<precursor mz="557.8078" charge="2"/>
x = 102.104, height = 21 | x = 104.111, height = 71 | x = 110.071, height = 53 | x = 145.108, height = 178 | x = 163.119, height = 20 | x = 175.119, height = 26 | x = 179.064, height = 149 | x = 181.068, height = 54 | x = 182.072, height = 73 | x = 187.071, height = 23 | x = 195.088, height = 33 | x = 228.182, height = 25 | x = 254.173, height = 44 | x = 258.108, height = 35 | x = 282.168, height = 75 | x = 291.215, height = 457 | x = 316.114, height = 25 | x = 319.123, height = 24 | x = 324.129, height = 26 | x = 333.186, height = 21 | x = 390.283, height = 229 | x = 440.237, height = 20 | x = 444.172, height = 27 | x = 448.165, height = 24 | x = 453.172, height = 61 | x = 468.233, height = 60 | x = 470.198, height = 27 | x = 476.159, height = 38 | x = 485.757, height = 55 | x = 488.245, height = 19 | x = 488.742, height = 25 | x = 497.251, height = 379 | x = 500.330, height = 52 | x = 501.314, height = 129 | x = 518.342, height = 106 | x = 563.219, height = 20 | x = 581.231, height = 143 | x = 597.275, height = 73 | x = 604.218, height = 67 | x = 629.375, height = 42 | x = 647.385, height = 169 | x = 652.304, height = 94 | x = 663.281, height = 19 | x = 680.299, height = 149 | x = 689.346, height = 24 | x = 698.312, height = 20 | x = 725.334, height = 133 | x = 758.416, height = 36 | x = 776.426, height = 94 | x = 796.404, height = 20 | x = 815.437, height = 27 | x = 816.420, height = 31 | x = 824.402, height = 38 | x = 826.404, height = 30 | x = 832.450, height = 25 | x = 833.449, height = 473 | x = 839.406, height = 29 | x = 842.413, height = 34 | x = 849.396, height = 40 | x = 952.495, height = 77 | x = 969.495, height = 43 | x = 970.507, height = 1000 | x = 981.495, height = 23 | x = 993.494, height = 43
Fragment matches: {"imm(H)": 110.071, "tag ion": 145.108, "internal GE": 187.071, "a1": 254.173, "internal EQ": 258.108, "b1": 282.168, "y1": 291.215, "internal GEE": 316.114, "y2": 390.283, "a3": 440.237, "internal GEEQ": 444.172, "b3": 468.233, "y3-18": 500.330, "y3-17": 501.314, "y3": 518.342, "b4": 597.275, "y4-18": 629.375, "y4": 647.385, "b5": 725.334, "y5-18": 758.416, "y5": 776.426, "a6": 796.404, "y6-18": 815.437, "y6-17": 816.420, "b6": 824.402, "y6": 833.449}
Likeliest peptide: (+144.10)-HGEEQVK(+144.10), probability 99%
Modifications: an iTRAQ 4-plex tag on the N-terminus and an iTRAQ 4-plex tag on K7; Molecular formula: C42[13C]6H79N13[15N]2O15; Monoisotopic mass: 1113.6022 Da; Error: -1.0 ppm; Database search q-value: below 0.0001; From protein: Phosphoglycerate mutase 2 (Pgam2, O70250); Protein positions: 107-113; Taxon: Mus musculus; Observed mass: 1113.601 Da

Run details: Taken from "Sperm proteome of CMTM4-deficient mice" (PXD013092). Taxonomy: Mus musculus. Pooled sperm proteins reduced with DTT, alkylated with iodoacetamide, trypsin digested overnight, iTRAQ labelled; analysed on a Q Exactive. Protease for the digest: trypsin. Instrument | Q Exactive.